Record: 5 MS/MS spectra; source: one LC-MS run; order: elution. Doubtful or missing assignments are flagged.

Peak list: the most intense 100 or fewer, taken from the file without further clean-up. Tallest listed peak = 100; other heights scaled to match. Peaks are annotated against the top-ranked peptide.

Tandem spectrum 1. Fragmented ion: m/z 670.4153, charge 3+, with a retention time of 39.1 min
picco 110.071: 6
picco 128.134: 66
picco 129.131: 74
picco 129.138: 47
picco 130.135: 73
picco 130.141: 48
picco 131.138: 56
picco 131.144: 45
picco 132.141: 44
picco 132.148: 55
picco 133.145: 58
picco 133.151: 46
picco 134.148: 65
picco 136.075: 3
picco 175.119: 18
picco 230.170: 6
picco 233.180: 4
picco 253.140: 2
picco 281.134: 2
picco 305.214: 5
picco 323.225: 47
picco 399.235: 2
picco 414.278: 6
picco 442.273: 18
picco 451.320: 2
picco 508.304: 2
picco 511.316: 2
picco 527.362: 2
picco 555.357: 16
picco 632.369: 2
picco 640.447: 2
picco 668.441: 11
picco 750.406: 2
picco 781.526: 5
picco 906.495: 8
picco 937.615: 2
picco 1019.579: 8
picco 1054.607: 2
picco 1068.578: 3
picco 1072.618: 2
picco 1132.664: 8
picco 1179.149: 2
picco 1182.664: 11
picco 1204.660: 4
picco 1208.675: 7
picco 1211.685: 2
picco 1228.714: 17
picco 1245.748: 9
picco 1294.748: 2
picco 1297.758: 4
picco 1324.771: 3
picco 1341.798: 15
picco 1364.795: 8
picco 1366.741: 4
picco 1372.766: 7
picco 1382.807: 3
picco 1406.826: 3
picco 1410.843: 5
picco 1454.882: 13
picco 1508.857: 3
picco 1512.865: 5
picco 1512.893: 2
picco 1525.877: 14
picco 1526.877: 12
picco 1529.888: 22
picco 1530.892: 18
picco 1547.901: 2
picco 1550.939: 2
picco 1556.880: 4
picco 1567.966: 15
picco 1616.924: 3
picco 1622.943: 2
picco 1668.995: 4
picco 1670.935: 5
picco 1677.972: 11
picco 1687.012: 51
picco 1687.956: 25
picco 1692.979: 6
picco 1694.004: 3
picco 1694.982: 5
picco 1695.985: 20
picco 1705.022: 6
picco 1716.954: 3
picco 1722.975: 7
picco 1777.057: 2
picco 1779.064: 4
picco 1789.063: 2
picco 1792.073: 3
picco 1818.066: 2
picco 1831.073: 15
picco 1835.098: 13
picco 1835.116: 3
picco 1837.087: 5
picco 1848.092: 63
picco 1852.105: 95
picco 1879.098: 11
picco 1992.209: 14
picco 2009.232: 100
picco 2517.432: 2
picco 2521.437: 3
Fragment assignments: -
Possible identities: no reliable match

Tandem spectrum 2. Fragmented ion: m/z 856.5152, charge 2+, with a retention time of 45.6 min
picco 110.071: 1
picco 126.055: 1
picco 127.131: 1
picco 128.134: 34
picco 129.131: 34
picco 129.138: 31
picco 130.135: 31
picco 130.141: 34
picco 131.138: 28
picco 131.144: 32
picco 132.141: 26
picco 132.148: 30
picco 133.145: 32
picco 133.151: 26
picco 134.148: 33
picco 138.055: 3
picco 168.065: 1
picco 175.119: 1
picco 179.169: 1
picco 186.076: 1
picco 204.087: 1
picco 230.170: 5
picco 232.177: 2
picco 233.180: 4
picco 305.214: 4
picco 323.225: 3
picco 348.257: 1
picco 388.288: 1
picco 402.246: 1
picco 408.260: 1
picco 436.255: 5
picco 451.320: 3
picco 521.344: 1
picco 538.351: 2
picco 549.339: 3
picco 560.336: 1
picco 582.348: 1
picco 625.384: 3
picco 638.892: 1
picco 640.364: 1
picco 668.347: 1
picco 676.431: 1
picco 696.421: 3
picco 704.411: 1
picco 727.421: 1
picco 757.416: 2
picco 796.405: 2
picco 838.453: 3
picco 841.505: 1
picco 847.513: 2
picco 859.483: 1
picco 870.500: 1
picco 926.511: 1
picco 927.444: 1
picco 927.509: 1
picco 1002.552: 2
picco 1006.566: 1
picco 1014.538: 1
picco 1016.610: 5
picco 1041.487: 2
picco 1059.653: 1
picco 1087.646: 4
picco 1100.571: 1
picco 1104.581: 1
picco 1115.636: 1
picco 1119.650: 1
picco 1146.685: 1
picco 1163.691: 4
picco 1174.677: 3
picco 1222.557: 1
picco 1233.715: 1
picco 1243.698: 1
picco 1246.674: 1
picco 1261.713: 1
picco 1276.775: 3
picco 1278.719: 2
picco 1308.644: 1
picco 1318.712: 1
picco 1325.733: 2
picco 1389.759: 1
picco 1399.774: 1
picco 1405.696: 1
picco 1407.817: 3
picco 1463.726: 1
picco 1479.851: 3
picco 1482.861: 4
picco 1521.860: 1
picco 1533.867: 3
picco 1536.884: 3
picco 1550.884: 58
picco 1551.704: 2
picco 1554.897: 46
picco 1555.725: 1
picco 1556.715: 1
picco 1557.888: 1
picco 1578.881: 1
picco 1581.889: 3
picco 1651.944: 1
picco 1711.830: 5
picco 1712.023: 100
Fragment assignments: -
Possible identities: not identified

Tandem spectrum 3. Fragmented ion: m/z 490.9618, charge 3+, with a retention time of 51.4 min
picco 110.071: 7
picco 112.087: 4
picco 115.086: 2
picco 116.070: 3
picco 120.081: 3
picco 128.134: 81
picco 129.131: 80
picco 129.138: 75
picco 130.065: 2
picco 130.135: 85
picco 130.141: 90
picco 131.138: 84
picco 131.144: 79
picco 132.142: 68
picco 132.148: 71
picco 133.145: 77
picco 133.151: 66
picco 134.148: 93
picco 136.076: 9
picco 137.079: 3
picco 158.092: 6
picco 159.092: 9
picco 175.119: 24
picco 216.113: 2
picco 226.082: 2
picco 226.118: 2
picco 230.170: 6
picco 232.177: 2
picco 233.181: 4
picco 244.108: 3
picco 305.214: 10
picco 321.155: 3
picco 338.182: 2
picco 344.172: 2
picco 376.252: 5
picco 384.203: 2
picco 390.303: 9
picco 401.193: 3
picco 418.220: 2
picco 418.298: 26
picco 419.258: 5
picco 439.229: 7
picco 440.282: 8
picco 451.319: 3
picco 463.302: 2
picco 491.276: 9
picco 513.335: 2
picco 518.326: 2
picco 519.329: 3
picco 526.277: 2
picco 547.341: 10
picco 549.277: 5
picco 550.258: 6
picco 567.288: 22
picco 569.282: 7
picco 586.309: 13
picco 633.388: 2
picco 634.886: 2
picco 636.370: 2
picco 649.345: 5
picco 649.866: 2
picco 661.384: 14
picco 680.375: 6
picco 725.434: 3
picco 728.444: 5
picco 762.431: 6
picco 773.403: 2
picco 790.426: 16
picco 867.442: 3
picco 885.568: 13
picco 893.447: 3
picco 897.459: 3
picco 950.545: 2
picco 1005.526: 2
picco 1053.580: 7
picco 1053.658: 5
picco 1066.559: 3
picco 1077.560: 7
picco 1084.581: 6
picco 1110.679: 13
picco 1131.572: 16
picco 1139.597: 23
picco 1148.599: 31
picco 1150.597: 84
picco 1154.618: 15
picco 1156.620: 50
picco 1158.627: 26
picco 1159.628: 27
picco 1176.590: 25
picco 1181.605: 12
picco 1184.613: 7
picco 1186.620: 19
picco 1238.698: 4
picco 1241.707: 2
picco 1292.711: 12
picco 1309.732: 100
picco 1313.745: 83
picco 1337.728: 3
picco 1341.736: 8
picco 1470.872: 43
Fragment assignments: -
Possible identities: unidentified

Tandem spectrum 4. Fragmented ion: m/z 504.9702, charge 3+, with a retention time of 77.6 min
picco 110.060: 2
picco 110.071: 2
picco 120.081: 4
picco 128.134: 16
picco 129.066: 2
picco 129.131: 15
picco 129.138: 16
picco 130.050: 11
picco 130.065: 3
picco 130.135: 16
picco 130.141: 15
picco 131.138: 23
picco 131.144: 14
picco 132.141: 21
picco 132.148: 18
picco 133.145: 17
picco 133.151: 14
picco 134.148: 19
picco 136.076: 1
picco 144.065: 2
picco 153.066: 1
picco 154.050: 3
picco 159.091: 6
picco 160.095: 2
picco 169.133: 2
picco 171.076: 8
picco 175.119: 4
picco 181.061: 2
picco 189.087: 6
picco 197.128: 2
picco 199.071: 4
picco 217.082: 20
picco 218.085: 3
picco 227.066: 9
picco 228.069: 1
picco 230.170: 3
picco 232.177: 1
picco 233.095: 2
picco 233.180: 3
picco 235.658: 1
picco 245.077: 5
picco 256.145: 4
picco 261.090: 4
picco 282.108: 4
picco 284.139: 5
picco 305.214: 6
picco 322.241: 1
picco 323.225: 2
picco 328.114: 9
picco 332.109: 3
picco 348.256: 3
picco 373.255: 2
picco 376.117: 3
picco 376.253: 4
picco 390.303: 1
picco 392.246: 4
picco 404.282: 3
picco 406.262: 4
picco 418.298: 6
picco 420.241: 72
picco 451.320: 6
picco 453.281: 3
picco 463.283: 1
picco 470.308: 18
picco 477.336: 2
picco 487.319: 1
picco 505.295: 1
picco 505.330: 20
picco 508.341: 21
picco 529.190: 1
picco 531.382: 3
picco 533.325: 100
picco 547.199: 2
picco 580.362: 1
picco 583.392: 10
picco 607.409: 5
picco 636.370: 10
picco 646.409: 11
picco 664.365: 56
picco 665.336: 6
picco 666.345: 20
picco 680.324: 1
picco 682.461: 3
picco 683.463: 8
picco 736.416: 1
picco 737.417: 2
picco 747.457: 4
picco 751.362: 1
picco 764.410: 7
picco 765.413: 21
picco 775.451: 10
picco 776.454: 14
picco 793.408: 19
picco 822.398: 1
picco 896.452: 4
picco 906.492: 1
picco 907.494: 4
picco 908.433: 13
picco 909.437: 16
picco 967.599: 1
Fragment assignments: y1 +K[+304.2071] = 451.32 | y2 +G = 508.34 | y3 +V = 607.41 | b1 +[+304.2071]-L = 418.30 | b2 +I = 531.38 | b3 +D = 646.41 | b4 +E = 775.45 | b5 +M = 906.49 | a1 = 390.30 | a4 = 747.46 | tag ion = 305.21 | reporter ion = 128.13 | reporter ion = 129.13 | reporter ion = 129.14 | reporter ion = 130.14 | reporter ion = 130.14 | reporter ion = 131.14 | reporter ion = 131.14 | reporter ion = 132.14 | reporter ion = 132.15 | reporter ion = 133.15 | reporter ion = 133.15 | reporter ion = 134.15
Possible identities:
  [+304.2071]-LIDEMVGK[+304.2071] (90%)
Mods: a TMTpro tag on the N-terminus and a TMTpro tag on K8; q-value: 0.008; Residues whose order the peaks leave open: none

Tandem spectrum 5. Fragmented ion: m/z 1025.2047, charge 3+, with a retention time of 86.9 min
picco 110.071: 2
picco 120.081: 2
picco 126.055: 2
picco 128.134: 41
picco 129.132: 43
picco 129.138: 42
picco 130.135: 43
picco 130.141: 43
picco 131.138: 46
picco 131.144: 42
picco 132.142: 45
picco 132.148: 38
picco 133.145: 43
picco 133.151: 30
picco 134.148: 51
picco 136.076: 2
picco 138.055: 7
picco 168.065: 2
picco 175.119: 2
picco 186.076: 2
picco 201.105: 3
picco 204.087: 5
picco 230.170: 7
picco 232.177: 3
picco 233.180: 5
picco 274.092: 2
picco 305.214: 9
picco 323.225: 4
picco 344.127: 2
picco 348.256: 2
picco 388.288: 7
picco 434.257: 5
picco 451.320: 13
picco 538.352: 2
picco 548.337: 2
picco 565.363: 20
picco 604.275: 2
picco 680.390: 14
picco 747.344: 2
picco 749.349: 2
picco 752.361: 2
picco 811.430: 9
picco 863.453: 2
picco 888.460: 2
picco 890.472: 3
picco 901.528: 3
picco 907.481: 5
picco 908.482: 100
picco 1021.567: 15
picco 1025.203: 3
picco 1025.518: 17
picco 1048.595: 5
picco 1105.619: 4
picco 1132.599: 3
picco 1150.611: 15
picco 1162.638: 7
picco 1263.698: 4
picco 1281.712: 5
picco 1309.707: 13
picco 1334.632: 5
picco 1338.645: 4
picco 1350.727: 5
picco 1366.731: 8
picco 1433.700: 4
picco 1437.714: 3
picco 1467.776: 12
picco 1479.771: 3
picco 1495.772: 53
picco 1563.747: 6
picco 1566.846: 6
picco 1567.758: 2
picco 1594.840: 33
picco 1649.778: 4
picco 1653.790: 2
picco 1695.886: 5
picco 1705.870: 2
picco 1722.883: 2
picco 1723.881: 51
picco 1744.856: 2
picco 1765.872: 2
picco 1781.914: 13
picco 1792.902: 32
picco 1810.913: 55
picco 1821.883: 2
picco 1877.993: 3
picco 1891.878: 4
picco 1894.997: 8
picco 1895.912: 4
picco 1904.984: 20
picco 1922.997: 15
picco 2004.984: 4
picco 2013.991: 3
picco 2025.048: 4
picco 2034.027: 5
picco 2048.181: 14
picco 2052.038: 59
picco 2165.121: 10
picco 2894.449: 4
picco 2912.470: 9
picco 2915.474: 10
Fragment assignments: -
Possible identities: no confident match

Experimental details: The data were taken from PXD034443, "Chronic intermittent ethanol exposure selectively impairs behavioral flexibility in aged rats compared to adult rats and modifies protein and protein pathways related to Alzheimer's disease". Derived from Rattus norvegicus. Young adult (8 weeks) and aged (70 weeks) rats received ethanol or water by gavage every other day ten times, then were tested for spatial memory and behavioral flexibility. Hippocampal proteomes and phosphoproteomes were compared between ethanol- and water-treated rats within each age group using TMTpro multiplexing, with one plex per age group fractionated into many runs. Recorded for this sample: material: hippocampus; time: aged (70 weeks old at start); tmt mix: ethanol gavage and water gavage rats; fraction: 17. Protease for the digest: trypsin. Note that the instrument was Q Exactive HF.